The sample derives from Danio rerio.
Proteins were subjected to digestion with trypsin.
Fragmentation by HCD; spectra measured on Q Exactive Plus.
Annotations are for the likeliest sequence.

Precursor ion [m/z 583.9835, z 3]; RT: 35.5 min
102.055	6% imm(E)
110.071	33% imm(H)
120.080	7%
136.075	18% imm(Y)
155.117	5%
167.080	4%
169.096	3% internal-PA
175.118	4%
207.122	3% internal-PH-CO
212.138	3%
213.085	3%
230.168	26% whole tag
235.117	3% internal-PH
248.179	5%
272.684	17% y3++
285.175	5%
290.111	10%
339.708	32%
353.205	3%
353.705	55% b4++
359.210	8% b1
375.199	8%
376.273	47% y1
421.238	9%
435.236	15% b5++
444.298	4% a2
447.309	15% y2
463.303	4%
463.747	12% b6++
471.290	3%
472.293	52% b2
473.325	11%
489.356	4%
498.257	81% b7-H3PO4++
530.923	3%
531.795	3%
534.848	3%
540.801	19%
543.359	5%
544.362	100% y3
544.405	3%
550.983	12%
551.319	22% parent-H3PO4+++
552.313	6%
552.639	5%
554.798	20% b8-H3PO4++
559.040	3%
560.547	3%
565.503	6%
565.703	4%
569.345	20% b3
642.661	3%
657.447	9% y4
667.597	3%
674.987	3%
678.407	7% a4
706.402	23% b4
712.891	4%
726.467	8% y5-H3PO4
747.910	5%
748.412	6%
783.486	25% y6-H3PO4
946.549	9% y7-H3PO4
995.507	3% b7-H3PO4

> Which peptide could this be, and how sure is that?
(+229.16)-ELPHYGS(+79.97)LPAK(+229.16) - 0.99

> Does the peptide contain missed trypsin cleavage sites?
No, none.